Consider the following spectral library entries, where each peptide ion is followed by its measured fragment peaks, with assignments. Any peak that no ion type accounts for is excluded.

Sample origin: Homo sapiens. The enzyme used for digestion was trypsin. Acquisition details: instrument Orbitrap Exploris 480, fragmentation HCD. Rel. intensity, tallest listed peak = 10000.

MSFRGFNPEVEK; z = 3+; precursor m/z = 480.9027
m/z = 120.081, rel = 10000, ann = imm. F
m/z = 129.102, rel = 6382, ann = y1-H2O+
m/z = 130.086, rel = 3381, ann = y1-NH3+
m/z = 147.113, rel = 5337, ann = y1+
m/z = 191.085, rel = 1516, ann = a2+
m/z = 258.145, rel = 3403, ann = y2-H2O+
m/z = 276.156, rel = 2532, ann = y2+
m/z = 301.163, rel = 2795, ann = y5++
m/z = 326.172, rel = 1213, ann = int(PEV)
m/z = 349.676, rel = 1273, ann = y6-NH3++
m/z = 375.224, rel = 2484, ann = y3+
m/z = 455.211, rel = 785, ann = int(PEVE)
m/z = 486.250, rel = 666, ann = y4-H2O+
m/z = 504.266, rel = 1310, ann = y4+
m/z = 601.319, rel = 3909, ann = y5+
m/z = 611.815, rel = 1571, ann = y10++
m/z = 646.823, rel = 712, ann = y11-NH3++
m/z = 655.330, rel = 7163, ann = y11++
m/z = 698.342, rel = 1141, ann = y6-NH3+
m/z = 726.335, rel = 1115, ann = b6+
m/z = 812.386, rel = 573, ann = a7+
m/z = 840.381, rel = 2812, ann = b7+
m/z = 919.455, rel = 587, ann = y8+
Assignment confidence: firm, 99%